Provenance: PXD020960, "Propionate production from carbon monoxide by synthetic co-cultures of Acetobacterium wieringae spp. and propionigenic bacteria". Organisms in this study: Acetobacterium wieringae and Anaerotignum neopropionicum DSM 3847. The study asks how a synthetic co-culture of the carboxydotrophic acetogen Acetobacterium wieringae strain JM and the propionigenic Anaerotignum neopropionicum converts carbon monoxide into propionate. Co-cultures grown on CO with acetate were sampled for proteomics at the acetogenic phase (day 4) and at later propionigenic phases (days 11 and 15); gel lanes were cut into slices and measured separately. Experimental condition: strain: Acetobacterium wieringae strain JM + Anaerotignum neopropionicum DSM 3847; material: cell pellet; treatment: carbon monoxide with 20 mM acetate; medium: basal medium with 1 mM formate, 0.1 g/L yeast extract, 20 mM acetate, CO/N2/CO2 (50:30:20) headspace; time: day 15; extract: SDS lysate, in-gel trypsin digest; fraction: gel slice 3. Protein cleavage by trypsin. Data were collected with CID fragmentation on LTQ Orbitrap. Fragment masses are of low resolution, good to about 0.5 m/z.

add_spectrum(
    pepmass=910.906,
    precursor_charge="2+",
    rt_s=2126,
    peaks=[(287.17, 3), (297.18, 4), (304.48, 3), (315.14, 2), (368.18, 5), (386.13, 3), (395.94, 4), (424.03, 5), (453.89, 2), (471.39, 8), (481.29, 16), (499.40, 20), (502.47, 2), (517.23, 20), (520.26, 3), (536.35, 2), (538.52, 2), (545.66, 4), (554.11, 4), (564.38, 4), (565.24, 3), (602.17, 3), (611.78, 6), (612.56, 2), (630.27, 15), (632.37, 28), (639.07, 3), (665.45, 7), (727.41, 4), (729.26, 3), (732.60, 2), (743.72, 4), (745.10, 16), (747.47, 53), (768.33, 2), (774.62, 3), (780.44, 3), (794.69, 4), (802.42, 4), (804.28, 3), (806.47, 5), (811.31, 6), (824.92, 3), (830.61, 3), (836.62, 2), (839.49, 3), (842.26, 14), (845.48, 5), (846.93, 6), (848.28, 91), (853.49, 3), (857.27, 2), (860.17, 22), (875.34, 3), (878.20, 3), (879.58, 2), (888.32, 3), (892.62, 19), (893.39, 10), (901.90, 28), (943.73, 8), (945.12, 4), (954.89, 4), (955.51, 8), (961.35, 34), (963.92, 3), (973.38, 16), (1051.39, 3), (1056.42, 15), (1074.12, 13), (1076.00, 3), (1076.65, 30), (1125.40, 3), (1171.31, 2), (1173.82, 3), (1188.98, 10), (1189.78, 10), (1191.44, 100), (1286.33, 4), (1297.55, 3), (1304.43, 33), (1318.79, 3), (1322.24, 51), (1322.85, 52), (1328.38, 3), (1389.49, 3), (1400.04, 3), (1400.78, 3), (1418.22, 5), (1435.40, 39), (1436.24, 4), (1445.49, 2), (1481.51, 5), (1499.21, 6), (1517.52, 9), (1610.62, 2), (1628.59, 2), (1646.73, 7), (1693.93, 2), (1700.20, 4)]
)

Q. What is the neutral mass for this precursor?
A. Mass (neutral) 1819.797 Da, computed as (m/z − 1.00728) × 2.

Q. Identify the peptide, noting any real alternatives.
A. {"AGAGEIMDDLTDDNVER": "confident"}

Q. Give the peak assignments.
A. 287.17 [y2-NH3] | 368.18 [b5-H2O] | 471.39 [a6] | 481.29 [b6-H2O or y8++] | 499.40 [b6 or y4-H2O] | 517.23 [y4] | 602.17 [a7] | 630.27 [b7] | 632.37 [y5] | 729.26 [y6-H2O] | 745.10 [b8] | 747.47 [y6] | 842.26 [b9-H2O] | 848.28 [y7] | 860.17 [b9] | 901.90 [precursor-H2O++] | 961.35 [y8] | 973.38 [b10] | 1056.42 [b11-H2O] | 1074.12 [b11] | 1076.65 [y9] | 1191.44 [y10] | 1304.43 [b13] | 1322.85 [y11] | 1435.40 [y12] | 1436.24 [y12 M+1] | 1517.52 [b15] | 1628.59 [b16-H2O] | 1646.73 [b16]

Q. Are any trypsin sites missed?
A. The peptide contains none.